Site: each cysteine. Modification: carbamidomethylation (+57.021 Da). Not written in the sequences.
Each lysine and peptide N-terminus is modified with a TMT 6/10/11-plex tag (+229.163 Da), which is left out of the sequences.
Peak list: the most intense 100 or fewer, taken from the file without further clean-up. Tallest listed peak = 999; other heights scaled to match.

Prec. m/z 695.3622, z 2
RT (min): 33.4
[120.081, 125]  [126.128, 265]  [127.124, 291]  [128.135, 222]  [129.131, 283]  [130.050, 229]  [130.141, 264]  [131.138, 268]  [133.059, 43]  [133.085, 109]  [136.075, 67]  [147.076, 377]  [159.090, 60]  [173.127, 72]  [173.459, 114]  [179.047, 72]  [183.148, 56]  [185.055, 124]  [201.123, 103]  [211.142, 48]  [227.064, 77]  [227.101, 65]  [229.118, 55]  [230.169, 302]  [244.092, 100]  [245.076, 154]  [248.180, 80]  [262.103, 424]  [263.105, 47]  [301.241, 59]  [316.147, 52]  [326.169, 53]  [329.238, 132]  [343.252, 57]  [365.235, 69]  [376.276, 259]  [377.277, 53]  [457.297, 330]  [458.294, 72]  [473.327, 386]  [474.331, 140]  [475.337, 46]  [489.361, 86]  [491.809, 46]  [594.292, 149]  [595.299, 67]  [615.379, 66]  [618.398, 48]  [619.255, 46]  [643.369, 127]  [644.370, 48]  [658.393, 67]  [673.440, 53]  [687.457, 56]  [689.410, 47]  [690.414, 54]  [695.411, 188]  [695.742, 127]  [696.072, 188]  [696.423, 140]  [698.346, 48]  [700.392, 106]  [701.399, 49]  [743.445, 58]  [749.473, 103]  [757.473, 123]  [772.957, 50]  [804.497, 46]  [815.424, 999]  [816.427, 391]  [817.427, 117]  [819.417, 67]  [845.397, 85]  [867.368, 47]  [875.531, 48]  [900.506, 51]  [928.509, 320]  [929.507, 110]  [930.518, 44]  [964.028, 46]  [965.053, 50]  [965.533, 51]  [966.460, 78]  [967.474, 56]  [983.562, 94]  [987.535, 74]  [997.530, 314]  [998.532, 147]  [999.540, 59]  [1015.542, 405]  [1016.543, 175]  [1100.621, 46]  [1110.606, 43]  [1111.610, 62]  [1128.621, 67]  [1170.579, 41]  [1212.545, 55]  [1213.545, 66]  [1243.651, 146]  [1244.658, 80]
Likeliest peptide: VQWGDLSLDQ
Posterior probability: 99%
PTMs: only the fixed ones; Elemental formula: C59[13C]4H97N14[15N]O20; Theoretical neutral mass: 1388.7139 Da; Mass error: -2.9 ppm; Share of listed intensity explained: 60%; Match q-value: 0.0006; Measured neutral mass: 1388.710 Da; Residues the ladder does not order: none
Annotated peaks: 126.128 reporter ion | 127.124 reporter ion | 128.135 reporter ion | 129.131 reporter ion | 130.141 reporter ion | 131.138 reporter ion | 147.076 y(1) | 159.090 imm. W | 173.127 internal-LS-CO | 201.123 internal-LS | 229.118 internal-DL | 230.169 tag ion | 244.092 y(2)-H2O | 245.076 y(2)-NH3 | 262.103 y(2) | 263.105 y(2) 13C | 301.241 a(1) | 316.147 internal-DLS | 329.238 b(1) | 457.297 b(2) | 615.379 a(3) | 643.369 b(3) | 644.370 b(3) 13C | 700.392 b(4) | 701.399 b(4) 13C | 815.424 b(5) | 816.427 b(5) 13C | 817.427 b(5) 13C2 | 928.509 b(6) | 929.507 b(6) 13C | 930.518 b(6) 13C2 | 997.530 b(7)-H2O | 998.532 b(7)-H2O 13C | 999.540 b(7)-H2O 13C2 | 1015.542 b(7) | 1016.543 b(7) 13C | 1100.621 a(8) | 1110.606 b(8)-H2O | 1128.621 b(8) | 1243.651 b(9) | 1244.658 b(9) 13C

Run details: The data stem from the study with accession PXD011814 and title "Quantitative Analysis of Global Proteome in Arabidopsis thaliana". The material is from Arabidopsis thaliana. Conditions of this sample: material: seedling. Proteolysis: trypsin. The mass spectrometer used was Q Exactive, with HCD as the fragmentation method.